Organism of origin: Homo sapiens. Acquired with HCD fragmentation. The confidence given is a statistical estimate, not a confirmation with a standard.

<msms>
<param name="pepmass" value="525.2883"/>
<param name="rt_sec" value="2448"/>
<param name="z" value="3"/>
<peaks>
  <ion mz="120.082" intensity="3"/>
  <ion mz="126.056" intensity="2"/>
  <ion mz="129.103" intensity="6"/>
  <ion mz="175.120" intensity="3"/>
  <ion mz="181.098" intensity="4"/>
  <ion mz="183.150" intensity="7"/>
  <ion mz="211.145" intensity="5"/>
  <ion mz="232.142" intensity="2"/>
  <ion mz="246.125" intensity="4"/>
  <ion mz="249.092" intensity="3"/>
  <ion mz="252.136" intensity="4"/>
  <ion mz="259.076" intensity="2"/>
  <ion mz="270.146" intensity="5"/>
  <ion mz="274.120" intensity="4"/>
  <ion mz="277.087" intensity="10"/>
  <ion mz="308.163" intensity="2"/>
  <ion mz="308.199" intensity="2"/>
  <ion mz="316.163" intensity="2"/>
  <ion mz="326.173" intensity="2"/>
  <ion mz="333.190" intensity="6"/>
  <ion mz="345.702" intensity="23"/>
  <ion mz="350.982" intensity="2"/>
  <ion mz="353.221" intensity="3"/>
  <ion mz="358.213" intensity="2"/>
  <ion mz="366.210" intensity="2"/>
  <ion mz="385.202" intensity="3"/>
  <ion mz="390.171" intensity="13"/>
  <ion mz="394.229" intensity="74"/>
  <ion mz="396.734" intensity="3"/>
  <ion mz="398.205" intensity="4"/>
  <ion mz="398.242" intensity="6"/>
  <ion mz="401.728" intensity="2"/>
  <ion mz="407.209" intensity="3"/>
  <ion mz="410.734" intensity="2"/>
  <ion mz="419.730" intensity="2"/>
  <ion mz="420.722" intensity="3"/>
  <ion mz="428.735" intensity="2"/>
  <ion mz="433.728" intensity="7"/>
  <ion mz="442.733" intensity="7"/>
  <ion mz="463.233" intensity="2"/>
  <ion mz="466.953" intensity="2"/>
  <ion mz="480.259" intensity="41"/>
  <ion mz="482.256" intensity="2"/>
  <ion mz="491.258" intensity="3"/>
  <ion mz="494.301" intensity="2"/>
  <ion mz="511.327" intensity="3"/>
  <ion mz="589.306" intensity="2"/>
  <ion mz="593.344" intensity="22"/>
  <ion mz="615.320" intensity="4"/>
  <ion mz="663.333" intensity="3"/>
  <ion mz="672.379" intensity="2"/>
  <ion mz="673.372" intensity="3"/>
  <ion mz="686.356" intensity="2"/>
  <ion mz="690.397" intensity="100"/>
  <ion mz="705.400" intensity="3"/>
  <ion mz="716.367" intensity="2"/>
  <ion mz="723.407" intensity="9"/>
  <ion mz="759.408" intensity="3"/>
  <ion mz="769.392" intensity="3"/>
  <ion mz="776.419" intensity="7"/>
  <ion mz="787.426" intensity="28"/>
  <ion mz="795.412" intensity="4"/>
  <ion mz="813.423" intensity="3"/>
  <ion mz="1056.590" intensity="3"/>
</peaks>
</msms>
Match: M(ox)ELKPTAPPIFTGR [99%]
Modified residues: oxidation on M1; Monoisotopic mass: 1572.8334 Da; Bond coverage: 12 of 13; Species: Homo sapiens
Annotated peaks: 120.082 -> F immonium, 175.120 -> y1, 183.150 -> PI-CO internal, 211.145 -> PI internal, 232.142 -> y2, 249.092 -> a2, 252.136 -> PTA-H2O internal, 259.076 -> b2-H2O, 270.146 -> PTA internal, 277.087 -> b2, 308.163 -> b5(2+), 308.199 -> PPI internal, 316.163 -> y3-NH3, 326.173 -> b3-CH4SO, 333.190 -> y3, 345.702 -> y6(2+), 358.213 -> PIF internal, 385.202 -> b7-H2O(2+), 390.171 -> b3, 394.229 -> y7(2+), 398.242 -> KPTA internal, 433.728 -> b8-H2O(2+), 442.733 -> b8(2+), 463.233 -> y4-NH3, 480.259 -> y4, 482.256 -> b9-H2O(2+), 491.258 -> b9(2+), 593.344 -> y5, 615.320 -> b5, 673.372 -> y6-NH3, 690.397 -> y6, 705.400 -> y13-NH3(2+), 716.367 -> b6, 723.407 -> b7-CH4SO, 769.392 -> b7-H2O, 787.426 -> precursor(2+), 1056.590 -> y10